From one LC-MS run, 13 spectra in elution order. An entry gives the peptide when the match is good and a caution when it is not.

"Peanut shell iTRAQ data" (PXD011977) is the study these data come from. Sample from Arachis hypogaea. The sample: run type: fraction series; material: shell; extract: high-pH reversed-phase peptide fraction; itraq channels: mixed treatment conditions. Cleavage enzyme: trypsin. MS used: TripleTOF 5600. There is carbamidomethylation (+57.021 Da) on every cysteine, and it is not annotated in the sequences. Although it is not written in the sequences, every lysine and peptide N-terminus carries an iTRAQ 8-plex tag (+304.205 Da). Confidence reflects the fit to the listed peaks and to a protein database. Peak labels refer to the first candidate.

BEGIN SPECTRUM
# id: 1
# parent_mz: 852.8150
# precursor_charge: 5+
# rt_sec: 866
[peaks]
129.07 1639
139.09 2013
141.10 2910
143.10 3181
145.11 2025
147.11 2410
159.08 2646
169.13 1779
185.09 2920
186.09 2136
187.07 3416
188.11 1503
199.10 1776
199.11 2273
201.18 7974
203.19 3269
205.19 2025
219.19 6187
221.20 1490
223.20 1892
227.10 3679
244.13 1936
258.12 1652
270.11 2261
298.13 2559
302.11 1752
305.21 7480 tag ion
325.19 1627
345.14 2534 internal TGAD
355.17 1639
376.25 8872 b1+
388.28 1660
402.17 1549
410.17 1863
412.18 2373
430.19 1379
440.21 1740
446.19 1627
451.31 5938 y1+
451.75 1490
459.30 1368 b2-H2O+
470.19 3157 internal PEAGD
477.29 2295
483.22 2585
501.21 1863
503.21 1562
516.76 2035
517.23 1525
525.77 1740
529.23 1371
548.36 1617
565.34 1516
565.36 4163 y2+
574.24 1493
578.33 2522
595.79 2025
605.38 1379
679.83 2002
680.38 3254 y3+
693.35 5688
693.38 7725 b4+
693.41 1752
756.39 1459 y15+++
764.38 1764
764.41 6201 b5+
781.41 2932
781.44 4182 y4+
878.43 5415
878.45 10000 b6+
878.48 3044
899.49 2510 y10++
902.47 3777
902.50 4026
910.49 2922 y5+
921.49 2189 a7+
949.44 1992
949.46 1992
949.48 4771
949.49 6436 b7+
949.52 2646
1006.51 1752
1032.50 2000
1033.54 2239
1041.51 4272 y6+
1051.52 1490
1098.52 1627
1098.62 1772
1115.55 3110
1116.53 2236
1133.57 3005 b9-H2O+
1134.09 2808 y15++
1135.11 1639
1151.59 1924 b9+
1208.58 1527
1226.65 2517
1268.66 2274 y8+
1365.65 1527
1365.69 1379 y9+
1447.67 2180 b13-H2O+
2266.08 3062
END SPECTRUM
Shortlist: {"ATTDANATTGADAAGEN[+0.9840]GVPEAGDKPVQMETDNK": "75%", "ATTDANATTGADAAGENGVPEAGDKPVQMETDNK at M+1": "15%"}
The extra dalton could be deamidation or an isotope peak.
Protein match: Uncharacterized protein (Ahy_A07g037359, A0A445CIH8); Neutral mass: 4259.039 Da

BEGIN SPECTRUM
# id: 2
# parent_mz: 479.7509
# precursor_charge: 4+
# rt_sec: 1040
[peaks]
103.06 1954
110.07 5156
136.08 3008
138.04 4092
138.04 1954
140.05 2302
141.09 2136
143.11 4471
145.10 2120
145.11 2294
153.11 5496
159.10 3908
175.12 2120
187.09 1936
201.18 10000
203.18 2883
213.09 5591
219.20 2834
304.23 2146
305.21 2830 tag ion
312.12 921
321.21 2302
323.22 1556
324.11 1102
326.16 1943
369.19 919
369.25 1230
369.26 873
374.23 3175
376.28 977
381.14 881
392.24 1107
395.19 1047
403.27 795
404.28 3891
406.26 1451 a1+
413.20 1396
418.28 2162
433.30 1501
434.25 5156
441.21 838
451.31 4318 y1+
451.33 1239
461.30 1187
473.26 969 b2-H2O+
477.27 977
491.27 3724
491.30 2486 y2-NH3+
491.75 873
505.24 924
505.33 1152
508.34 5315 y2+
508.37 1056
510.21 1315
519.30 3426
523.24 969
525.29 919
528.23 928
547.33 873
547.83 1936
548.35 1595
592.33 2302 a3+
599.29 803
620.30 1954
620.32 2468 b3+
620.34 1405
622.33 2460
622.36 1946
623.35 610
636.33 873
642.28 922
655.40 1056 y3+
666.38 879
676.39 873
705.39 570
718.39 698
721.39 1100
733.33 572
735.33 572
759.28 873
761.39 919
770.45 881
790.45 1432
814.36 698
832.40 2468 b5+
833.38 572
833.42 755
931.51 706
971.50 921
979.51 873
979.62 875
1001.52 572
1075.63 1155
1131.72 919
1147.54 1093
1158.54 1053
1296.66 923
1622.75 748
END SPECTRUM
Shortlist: {"EGEPDLSNNFGK at M+1": "50%", "EGEPDLSN[+0.9840]NFGK": "15%", "EGEPDLSNN[+0.9840]FGK": "5%"}
Neutral mass: 1914.974 Da (M+1 peak)

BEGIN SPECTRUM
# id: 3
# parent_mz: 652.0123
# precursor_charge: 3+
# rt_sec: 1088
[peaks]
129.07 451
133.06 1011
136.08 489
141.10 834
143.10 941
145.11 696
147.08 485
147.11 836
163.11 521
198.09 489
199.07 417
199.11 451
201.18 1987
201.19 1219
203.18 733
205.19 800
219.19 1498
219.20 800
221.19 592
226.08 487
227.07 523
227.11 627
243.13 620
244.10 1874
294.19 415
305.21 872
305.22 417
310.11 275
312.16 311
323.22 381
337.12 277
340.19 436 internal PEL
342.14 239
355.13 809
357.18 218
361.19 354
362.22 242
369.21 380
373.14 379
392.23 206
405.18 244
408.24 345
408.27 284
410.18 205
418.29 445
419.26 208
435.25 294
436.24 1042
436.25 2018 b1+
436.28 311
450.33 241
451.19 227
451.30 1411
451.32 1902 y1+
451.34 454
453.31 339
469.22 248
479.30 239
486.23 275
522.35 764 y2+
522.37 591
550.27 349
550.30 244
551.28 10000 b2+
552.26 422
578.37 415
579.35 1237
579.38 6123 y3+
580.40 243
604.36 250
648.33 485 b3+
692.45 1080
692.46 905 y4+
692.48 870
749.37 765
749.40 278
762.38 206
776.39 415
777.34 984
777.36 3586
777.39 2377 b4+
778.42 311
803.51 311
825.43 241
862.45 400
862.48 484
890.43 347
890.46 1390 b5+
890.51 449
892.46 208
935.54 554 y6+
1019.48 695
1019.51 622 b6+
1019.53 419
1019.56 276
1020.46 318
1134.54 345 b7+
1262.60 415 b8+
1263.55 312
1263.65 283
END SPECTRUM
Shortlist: {"MDPELEN[+0.9840]QIGAK": "95%"}
Intensity explained: 37%; Protein match: Formate dehydrogenase, mitochondrial (Ahy_A05g022553, A0A444Z225); Neutral mass: 1953.015 Da

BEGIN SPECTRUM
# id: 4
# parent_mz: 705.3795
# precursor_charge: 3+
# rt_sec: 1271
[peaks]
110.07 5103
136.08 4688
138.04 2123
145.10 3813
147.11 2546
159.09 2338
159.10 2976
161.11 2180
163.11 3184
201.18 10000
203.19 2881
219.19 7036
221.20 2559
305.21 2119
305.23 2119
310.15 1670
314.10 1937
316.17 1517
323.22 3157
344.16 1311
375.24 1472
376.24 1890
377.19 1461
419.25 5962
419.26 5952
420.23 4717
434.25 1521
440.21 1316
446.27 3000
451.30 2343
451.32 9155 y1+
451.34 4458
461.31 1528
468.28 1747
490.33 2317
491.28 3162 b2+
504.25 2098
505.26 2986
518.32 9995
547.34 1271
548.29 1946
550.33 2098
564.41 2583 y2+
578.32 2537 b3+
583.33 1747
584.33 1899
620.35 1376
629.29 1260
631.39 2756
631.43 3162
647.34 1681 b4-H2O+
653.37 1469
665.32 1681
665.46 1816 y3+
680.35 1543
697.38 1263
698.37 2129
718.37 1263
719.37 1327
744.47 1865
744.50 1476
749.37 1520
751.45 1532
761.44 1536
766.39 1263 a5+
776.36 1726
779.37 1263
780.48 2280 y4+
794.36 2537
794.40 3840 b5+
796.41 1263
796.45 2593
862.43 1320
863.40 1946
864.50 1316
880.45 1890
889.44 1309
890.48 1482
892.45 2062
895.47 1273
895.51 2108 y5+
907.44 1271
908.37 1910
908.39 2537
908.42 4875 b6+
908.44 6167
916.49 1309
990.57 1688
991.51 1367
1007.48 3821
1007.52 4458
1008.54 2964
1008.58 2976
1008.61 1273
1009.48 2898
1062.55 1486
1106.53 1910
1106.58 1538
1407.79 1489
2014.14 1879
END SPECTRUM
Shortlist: {"DASSENIVPDDTIK at M+2": "75%", "DASSENVIPDDTIK at M+2": "10%"}
Two adjacent residues could be the other way round.
Neutral mass: 2113.117 Da (M+2 peak)

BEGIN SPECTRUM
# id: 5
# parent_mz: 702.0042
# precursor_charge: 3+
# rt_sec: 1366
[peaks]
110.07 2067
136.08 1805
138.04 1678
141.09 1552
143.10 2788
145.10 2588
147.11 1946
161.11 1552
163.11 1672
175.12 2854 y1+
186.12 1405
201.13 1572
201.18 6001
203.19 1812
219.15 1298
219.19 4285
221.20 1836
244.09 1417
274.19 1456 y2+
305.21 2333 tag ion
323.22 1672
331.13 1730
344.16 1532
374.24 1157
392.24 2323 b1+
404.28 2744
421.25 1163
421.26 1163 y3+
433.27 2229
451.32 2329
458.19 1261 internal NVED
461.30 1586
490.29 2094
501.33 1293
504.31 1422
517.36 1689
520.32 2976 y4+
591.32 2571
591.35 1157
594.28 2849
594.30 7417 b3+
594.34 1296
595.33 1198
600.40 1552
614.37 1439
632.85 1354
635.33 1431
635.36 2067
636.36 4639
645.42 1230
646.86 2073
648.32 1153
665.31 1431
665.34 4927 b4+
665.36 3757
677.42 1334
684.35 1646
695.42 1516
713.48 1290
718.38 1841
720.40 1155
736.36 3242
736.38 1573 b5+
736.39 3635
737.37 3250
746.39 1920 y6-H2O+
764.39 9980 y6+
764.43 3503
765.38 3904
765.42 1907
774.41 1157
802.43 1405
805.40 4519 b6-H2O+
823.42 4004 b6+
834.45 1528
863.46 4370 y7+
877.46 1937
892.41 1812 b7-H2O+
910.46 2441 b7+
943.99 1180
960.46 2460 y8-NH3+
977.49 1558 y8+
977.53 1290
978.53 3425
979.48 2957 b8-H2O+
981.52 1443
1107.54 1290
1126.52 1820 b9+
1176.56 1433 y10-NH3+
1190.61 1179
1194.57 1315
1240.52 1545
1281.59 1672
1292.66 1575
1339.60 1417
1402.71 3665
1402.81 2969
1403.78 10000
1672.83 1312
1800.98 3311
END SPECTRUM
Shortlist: {"SSDAASSSENVEDVFVR at M+1": "80%", "SSDAASSSEN[+0.9840]VEDVFVR": "20%"}
The extra dalton could be deamidation or an isotope peak.
Neutral mass: 2102.991 Da (M+1 peak)

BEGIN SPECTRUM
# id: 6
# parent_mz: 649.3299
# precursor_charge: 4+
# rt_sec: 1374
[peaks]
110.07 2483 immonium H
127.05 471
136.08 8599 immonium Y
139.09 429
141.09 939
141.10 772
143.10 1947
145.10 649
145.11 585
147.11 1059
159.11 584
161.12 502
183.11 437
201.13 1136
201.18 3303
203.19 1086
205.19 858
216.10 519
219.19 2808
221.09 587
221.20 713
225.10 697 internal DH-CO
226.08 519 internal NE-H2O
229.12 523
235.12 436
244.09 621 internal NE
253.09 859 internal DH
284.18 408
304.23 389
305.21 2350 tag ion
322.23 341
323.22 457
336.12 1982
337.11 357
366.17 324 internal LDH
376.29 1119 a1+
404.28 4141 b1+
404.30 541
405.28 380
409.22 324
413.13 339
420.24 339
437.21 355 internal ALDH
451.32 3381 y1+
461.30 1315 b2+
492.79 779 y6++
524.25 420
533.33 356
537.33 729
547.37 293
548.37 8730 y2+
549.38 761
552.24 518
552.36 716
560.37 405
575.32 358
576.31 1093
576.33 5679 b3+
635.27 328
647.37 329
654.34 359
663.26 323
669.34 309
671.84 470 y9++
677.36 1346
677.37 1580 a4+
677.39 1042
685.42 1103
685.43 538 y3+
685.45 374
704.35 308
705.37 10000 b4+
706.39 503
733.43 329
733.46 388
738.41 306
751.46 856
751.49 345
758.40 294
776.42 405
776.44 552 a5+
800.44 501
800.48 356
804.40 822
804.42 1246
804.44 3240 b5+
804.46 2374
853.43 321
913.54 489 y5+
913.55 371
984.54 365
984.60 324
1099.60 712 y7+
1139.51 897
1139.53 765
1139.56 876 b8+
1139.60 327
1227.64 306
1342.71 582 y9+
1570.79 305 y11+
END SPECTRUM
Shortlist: {"VGDEVYGDINEN[+0.9840]ALDHPK": "90%", "VGDEVYGDIN[+0.9840]ENALDHPK": "5%"}
Localization is not certain.
Intensity explained: 55%; Protein match: Enoyl reductase (ER) domain-containing protein (Ahy_B06g085054, A0A444YTE4); Neutral mass: 2593.290 Da

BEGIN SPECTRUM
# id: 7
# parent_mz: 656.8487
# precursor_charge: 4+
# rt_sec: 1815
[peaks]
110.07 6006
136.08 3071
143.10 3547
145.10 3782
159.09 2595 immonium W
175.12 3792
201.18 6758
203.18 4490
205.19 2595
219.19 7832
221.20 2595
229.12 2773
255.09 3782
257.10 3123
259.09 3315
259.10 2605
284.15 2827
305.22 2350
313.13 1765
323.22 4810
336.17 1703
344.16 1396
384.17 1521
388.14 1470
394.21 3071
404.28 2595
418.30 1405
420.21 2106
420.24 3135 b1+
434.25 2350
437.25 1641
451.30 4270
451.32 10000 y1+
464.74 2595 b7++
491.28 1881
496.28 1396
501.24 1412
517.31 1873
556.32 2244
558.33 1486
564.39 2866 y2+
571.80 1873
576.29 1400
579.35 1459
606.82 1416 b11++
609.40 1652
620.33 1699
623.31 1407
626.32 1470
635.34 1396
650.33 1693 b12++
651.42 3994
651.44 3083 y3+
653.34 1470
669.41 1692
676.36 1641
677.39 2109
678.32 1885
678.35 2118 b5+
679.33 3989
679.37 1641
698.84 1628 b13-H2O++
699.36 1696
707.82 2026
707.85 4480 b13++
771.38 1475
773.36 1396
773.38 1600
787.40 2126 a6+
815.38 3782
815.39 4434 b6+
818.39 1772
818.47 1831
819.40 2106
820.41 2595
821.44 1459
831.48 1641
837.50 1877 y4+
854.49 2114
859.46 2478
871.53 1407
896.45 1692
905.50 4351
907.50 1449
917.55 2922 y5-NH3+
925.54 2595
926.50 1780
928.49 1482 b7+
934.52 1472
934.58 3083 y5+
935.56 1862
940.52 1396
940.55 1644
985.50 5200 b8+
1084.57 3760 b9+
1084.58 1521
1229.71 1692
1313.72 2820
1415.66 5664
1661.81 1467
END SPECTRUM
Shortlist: {"DGSGGHLGVGASDFQPWSLK at M+1": "98%"}
Intensity explained: 23%; Neutral mass: 2623.366 Da (M+1 peak)

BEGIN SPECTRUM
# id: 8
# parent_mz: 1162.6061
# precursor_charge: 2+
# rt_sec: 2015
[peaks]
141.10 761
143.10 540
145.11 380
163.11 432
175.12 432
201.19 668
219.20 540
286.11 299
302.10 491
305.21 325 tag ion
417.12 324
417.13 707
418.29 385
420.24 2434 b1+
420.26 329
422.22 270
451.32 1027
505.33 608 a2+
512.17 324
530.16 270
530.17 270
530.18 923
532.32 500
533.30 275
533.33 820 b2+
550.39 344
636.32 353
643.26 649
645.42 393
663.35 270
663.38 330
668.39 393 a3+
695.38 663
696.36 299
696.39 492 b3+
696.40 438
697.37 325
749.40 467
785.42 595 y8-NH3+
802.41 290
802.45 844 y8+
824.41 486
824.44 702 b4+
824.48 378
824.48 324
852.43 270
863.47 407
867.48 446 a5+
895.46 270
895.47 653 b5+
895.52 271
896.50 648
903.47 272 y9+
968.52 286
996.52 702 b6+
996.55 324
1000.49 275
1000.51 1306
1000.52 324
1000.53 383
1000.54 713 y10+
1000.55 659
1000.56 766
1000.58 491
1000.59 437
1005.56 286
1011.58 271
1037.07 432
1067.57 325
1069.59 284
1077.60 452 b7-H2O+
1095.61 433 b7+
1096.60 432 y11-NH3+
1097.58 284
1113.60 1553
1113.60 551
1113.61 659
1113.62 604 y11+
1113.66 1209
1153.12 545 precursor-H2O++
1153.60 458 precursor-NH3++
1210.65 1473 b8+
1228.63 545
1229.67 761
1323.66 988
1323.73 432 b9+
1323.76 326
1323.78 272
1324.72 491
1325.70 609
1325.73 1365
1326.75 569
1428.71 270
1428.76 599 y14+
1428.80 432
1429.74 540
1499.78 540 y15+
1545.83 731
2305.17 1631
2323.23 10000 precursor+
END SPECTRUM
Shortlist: {"DLYQATVDIPTPGLTATSR at M+1": "99%"}
Intensity explained: 40%; Neutral mass: 2323.198 Da (M+1 peak)

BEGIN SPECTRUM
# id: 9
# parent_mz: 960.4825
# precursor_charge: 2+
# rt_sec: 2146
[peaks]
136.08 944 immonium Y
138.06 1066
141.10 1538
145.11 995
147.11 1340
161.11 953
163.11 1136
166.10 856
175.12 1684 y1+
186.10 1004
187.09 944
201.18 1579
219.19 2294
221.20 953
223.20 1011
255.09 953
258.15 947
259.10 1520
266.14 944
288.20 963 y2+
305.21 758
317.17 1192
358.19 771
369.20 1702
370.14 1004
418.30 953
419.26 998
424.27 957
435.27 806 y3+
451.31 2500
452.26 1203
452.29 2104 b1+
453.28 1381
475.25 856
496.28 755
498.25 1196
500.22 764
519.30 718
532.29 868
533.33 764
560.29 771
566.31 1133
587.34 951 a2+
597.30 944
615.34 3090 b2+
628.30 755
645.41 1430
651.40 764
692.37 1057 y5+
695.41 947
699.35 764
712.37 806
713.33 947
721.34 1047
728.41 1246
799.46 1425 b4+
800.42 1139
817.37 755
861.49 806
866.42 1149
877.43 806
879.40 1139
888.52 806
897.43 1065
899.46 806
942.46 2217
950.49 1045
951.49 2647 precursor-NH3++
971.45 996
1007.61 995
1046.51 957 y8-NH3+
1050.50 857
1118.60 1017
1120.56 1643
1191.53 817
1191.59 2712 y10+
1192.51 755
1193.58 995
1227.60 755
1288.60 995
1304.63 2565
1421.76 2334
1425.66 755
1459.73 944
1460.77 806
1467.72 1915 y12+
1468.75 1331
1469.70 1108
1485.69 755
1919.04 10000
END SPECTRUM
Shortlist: {"FYLAGNQEQEFLR at M+1": "95%"}
Intensity explained: 19%; Neutral mass: 1918.950 Da (M+1 peak)

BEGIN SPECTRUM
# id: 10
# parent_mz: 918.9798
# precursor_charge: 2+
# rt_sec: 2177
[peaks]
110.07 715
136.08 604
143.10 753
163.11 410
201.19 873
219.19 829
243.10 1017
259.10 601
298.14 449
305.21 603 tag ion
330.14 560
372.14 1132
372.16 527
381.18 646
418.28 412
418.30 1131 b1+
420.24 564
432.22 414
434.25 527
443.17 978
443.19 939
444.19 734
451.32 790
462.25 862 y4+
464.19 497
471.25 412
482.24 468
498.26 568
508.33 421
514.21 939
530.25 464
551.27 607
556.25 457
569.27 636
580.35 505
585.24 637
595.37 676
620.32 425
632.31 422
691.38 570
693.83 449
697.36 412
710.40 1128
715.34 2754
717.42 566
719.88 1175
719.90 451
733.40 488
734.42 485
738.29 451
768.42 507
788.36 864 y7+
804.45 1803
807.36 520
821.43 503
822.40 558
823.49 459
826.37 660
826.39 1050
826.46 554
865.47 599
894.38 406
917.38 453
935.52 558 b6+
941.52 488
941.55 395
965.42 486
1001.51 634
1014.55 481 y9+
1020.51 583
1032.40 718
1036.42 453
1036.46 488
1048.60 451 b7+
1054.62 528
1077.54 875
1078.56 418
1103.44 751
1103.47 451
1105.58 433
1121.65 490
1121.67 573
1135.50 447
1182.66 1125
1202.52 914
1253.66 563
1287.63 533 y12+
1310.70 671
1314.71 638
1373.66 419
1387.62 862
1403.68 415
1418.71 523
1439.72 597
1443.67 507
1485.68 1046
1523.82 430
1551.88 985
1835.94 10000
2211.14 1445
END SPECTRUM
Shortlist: {"LMTGDLIPNDGMVR at M+1": "65%"}
Neutral mass: 1835.945 Da (M+1 peak)

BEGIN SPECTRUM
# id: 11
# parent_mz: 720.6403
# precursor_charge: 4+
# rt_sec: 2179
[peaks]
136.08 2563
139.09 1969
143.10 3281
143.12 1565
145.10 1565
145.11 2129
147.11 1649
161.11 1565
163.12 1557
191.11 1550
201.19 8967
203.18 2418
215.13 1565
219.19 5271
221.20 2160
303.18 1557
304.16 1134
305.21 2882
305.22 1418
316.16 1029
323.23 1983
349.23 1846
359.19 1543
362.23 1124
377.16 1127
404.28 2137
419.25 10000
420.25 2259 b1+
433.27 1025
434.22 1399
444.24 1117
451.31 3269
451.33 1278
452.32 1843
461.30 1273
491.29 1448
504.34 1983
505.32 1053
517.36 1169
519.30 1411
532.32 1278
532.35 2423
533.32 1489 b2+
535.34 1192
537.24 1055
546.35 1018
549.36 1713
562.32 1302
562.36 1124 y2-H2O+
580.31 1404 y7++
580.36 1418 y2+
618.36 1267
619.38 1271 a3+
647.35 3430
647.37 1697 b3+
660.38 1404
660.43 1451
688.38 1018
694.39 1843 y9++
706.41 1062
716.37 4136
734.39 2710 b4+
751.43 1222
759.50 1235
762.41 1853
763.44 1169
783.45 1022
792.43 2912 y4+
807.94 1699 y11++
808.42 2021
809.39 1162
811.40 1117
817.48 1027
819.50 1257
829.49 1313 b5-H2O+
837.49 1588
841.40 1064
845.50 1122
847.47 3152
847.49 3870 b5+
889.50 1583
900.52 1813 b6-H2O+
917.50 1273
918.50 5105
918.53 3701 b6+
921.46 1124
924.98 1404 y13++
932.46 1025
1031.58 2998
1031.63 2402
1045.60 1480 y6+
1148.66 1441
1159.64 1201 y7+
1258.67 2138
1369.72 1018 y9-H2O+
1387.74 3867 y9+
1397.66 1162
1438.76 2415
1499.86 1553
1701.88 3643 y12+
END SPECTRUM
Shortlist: {"N[+0.9840]INSLALFSNIEVNPRPDEK": "50%", "NIN[+0.9840]SLALFSNIEVNPRPDEK": "45%"}
Localization is not certain.
Neutral mass: 2878.532 Da

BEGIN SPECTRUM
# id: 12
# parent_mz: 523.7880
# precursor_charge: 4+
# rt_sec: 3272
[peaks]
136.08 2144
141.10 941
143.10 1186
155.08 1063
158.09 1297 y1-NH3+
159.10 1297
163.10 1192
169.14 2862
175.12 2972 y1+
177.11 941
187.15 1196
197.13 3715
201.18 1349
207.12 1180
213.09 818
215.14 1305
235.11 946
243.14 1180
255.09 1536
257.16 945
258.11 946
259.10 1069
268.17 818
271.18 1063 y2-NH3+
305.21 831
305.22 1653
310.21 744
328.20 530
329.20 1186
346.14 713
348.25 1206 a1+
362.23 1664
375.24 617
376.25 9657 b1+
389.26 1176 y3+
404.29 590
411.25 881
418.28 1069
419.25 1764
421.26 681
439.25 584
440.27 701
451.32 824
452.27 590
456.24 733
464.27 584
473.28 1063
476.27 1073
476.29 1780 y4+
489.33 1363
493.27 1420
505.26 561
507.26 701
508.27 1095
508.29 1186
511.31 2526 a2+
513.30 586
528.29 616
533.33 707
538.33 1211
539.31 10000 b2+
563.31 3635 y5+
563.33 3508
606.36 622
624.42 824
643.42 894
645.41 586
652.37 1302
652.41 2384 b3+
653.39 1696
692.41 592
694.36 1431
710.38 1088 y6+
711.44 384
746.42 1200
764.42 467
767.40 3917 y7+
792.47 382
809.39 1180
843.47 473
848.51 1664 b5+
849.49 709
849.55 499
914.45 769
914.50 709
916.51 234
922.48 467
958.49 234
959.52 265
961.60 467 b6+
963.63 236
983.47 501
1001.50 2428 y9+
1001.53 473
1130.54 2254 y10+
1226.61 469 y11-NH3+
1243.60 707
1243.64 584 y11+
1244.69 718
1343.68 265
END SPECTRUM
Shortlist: {"AYLPVIESFGFSSTLR at M+1": "99%"}
Intensity explained: 39%; Neutral mass: 2091.123 Da (M+1 peak)

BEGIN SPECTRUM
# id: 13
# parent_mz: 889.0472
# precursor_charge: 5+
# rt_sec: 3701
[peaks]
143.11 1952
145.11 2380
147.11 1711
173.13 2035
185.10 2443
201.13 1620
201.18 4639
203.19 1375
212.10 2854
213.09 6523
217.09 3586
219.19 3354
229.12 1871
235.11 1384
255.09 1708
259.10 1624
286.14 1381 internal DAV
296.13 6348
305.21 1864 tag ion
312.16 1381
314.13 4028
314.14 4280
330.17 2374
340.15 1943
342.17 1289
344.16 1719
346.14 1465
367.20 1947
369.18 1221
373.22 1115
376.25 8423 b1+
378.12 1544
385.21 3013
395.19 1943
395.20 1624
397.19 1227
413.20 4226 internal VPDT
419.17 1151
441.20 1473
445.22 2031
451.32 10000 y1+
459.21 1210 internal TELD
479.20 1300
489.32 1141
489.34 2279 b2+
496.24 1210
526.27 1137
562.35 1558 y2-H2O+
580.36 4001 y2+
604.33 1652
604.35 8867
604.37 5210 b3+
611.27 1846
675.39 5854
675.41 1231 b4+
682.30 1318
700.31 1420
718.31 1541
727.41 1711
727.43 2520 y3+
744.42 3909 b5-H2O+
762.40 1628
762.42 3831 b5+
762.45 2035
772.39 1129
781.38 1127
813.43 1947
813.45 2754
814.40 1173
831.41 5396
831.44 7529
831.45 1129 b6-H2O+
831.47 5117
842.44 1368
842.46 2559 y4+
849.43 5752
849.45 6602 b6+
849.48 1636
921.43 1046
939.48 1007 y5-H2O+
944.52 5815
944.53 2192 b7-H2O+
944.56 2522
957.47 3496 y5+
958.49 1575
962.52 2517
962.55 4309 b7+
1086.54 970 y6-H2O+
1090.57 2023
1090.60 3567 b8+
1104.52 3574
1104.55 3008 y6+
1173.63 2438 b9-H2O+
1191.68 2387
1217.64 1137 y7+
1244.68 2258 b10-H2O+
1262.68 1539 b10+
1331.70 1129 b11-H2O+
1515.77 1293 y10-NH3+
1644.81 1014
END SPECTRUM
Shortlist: {"ALDASSIQTASTTELDAVSAFSEIVPDTVIFDDFEK": "90%"}
Intensity explained: 34%; Neutral mass: 4440.200 Da